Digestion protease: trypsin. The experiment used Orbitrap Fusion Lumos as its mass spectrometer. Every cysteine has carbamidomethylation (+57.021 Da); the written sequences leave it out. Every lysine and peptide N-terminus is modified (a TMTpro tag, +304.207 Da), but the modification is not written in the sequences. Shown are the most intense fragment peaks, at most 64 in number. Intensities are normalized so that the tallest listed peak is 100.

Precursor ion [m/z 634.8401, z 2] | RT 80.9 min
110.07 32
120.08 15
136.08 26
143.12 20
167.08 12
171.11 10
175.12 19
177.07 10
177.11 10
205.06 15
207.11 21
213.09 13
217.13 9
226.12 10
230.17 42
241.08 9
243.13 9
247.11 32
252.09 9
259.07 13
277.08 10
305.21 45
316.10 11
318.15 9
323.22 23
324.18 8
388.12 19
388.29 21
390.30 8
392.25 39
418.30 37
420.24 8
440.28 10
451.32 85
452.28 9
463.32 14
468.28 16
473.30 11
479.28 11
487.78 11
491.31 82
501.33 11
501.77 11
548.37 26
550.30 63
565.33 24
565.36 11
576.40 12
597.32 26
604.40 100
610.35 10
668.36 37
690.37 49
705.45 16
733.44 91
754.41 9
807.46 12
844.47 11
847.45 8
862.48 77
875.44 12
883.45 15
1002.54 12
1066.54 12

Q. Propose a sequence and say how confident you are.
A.
  SVLEEM(+15.99)GLA	99%

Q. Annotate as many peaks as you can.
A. [(392.25, "b1"), (491.31, "b2"), (604.40, "b3"), (733.44, "b4"), (862.48, "b5"), (1066.54, "b7"), (473.30, "b2-H2O"), (844.47, "b5-H2O"), (1002.54, "b7-CH4SO"), (463.32, "a2"), (576.40, "a3"), (705.45, "a4"), (318.15, "internal M(+15.99)GL"), (305.21, "cleaved tag")]